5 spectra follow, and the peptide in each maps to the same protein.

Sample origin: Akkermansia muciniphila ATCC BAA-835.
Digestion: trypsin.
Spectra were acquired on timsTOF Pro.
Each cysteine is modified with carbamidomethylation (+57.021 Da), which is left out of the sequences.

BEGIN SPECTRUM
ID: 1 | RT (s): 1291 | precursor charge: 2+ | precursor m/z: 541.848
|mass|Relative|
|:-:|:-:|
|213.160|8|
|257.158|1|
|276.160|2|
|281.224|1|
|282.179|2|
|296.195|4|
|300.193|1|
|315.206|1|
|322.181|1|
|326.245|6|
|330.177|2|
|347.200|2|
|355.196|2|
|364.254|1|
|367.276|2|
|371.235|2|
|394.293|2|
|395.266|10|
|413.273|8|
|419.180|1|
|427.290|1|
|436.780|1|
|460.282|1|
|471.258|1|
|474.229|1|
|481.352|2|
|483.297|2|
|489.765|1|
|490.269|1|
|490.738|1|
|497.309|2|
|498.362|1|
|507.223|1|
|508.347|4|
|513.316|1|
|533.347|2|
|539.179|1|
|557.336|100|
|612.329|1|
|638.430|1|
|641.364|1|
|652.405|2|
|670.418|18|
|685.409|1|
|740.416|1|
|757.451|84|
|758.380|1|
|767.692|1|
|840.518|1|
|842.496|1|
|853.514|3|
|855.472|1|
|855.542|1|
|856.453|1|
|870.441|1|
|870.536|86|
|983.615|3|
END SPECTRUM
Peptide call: VILSLPLATR (confidence 99%)
Peak identities: 557.336 [y5]; 870.536 [y8]; 757.451 [y7]; 670.418 [y6]; 395.266 [b4-H2O]; 213.160 [b2]; 413.273 [b4]; 326.245 [b3]; 508.347 [b5-H2O]; 853.514 [y8-NH3]; 983.615 [y9]; 330.177 [y3-NH3]; 347.200 [y3]; 276.160 [y2]; 282.179 [PLA internal]; 652.405 [y6-H2O]; 460.282 [y4]; 740.416 [y7-NH3]; 427.290 [ILSL internal]

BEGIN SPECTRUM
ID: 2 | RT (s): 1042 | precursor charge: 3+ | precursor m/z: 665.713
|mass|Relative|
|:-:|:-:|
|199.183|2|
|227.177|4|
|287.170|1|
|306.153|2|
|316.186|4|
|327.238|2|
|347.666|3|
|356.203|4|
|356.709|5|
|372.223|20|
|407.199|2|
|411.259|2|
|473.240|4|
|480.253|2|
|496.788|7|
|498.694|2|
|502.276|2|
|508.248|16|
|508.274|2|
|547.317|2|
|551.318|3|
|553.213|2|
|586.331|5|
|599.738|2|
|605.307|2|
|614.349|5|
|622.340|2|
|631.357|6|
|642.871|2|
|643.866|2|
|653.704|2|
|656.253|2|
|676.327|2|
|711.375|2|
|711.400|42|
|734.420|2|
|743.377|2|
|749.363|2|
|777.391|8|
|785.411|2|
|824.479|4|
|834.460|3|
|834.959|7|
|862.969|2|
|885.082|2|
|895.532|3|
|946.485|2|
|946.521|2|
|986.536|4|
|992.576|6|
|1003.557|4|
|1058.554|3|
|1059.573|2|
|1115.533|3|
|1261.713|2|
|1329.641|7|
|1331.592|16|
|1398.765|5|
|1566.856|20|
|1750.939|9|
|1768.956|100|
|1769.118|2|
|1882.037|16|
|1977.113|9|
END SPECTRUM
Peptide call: IITTPAHPATPALPEIPAGK (confidence 99%)
Peak identities: 1768.956 [y18]; 711.400 [y7]; 1566.856 [y16]; 372.223 [y4]; 1882.037 [y19]; 1750.939 [y18-H2O]; 496.788 [y10++]; 992.576 [y10]; 631.357 [y13++]; 614.349 [y6]; 1398.765 [y14]; 586.331 [b12++]; 227.177 [b2]; 1003.557 [b10]; 824.479 [y8]; 356.203 [y7++]; 316.186 [ITT internal]; 551.318 [PATPAL internal]; 834.460 [y17++]; 895.532 [y9]; 502.276 [b10++]; 411.259 [b4-H2O]; 547.317 [y11++]; 306.153 [PAH internal]; 508.274 [PALPE internal]; 734.420 [b7]; 1261.713 [y13]; 642.871 [b13++]; 199.183 [a2]

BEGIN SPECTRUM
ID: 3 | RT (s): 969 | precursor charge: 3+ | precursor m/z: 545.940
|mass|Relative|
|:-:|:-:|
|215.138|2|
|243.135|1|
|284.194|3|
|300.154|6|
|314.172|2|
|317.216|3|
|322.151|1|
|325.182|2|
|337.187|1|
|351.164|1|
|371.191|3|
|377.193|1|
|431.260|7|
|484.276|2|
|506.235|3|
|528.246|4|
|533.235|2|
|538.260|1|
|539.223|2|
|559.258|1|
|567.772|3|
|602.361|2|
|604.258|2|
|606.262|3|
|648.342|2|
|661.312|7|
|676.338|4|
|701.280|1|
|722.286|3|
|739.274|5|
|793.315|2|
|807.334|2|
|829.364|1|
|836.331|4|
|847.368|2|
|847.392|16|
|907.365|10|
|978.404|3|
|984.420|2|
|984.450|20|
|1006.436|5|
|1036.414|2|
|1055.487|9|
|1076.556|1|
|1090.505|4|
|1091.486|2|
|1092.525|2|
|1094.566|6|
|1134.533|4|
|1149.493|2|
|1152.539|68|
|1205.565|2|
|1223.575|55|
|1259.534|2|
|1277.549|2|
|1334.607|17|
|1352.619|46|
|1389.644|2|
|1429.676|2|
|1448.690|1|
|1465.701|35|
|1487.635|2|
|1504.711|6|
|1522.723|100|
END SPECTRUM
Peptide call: LGLEAPAHWDDNAVK (confidence 99%)
Peak identities: 1522.723 [y14]; 1152.539 [y10]; 1223.575 [y11]; 1352.619 [y12]; 1465.701 [y13]; 984.450 [y8]; 1334.607 [y12-H2O]; 847.392 [y7]; 1055.487 [y9]; 431.260 [y4]; 661.312 [y6]; 1504.711 [y14-H2O]; 300.154 [GLE internal]; 1134.533 [y10-H2O]; 528.246 [y9++]; 371.191 [GLEA internal]; 284.194 [b3]; 722.286 [PAHWDD internal]; 317.216 [y3]; 567.772 [y10-H2O++]; 314.172 [LEA internal]; 1205.565 [b11]; 215.138 [LE-CO internal]; 484.276 [b5]; 243.135 [LE internal]; 377.193 [APAH internal]; 322.151 [y6-H2O++]

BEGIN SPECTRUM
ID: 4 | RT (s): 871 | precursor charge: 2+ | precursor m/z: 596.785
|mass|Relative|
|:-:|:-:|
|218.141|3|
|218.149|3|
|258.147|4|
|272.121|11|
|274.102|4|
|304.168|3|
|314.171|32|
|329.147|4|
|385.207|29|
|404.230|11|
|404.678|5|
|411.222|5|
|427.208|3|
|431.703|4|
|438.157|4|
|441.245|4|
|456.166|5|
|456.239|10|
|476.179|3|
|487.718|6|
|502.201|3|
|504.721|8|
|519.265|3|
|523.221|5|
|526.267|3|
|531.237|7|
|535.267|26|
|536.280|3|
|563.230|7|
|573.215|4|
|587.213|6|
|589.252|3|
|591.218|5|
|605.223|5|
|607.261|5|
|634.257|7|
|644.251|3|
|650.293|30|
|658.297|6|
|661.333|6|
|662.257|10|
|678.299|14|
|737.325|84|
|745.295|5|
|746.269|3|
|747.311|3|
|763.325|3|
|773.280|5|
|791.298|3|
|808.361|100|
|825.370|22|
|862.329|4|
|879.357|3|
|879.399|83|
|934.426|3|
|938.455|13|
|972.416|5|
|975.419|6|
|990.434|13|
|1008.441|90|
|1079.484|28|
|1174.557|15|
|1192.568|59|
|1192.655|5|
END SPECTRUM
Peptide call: LAEAASDMWAK (confidence 99%)
Peak identities: 808.361 [y7]; 1008.441 [y9]; 737.325 [y6]; 879.399 [y8]; 1192.568 [p]; 314.171 [b3]; 650.293 [y5]; 385.207 [b4]; 1079.484 [y10]; 535.267 [y4]; 990.434 [y9-H2O]; 272.121 [AEA internal]; 404.230 [y3]; 456.239 [b5]; 504.721 [y9++]; 531.237 [y10-H2O++]; 975.419 [b9]; 658.297 [b7]; 274.102 [ASD internal]; 218.149 [y2]

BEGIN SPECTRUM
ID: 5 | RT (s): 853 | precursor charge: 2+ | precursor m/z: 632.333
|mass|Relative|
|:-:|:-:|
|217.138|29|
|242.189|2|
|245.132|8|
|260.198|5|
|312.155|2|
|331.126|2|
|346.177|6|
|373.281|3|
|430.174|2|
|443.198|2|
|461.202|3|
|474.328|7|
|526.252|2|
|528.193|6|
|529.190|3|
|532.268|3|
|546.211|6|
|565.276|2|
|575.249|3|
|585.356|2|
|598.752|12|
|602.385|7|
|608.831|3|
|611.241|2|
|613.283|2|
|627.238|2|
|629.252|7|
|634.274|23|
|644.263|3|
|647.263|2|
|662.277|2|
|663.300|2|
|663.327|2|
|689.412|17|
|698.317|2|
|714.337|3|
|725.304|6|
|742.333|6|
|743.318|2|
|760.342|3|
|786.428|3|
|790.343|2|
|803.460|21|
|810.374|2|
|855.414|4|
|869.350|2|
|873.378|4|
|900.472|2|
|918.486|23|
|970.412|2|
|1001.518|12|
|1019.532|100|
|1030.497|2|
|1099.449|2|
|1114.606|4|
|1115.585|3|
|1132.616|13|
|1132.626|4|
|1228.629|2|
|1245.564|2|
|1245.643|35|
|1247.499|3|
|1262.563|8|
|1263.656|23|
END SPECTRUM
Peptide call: MITDNSQTILK (confidence 99%)
Peak identities: 1019.532 [y9]; 217.138 [a2]; 1263.656 [p]; 918.486 [y8]; 803.460 [y7]; 689.412 [y6]; 1001.518 [y9-H2O]; 245.132 [b2]; 474.328 [y4]; 602.385 [y5]; 346.177 [b3]; 260.198 [y2]; 1114.606 [y10-H2O]; 873.378 [b8-H2O]; 1132.626 [y10]; 373.281 [y3]; 786.428 [y7-NH3]; 644.263 [b6-H2O]; 575.249 [b5]; 1115.585 [y10-NH3]; 461.202 [b4]; 900.472 [y8-H2O]; 662.277 [b6]; 331.126 [TDN internal]; 585.356 [y5-NH3]; 790.343 [b7]; 443.198 [b4-H2O]

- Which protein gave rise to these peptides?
  Vitamin B12-dependent ribonucleotide reductase (Amuc_1970, B2UNR7).

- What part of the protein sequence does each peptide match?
  MITDNSQTILK (1-11), LGLEAPAHWDDNAVK (69-83), VILSLPLATR (344-353), LAEAASDMWAK (665-675), IITTPAHPATPALPEIPAGK (1119-1138).

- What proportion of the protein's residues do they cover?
  67 of 1180 residues, which is 6%.